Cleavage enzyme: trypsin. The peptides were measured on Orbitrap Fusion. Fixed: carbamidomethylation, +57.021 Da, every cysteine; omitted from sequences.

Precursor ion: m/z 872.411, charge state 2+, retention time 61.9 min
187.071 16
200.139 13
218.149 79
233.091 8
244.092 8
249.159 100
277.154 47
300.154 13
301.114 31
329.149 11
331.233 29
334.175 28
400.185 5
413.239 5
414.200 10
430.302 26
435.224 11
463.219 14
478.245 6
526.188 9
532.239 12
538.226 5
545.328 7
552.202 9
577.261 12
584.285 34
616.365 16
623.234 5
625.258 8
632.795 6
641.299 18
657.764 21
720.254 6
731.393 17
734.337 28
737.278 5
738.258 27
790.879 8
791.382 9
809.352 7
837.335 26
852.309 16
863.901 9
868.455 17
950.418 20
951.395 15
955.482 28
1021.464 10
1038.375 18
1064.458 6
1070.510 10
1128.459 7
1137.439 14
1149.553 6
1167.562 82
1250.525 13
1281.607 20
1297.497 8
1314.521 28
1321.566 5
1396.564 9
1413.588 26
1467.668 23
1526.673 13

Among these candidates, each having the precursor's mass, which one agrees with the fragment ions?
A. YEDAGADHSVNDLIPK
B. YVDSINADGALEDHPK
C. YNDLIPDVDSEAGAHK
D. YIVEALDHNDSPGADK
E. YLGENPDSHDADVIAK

The answer is YLGENPDSHDADVIAK, option E. Matches among the b and y ions: 1 for A, 1 for B, 1 for C, 4 for D and 26 for E.

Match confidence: 0.99
Ions assigned:
ion	m/z
a2	249.16
y11	1167.56
y2	218.15
b2	277.15
y11^2+	584.29
GEN internal	301.11
y3	331.23
y9	955.48
b12	1314.52
b3	334.18
y14^2+	734.34
b13	1413.59
y4	430.30
y14	1467.67
b12^2+	657.76
y12	1281.61
y12^2+	641.30
y8	868.46
y7	731.39
y6	616.37
GE internal	187.07
b4	463.22
b14	1526.67
y2-H2O	200.14
LGE internal	300.15
b5	577.26
a4	435.22
y10	1070.51
LGEN internal	414.20
PDSHD internal	552.20
b13-NH3	1396.56
parent-NH3^2+	863.90
y15^2+ M+1	791.38
EN internal	244.09
b12-NH3	1297.50
y15^2+	790.88
b10	1128.46
y5	545.33
y12-NH3^2+	632.80
y9^2+	478.25
y11-H2O	1149.55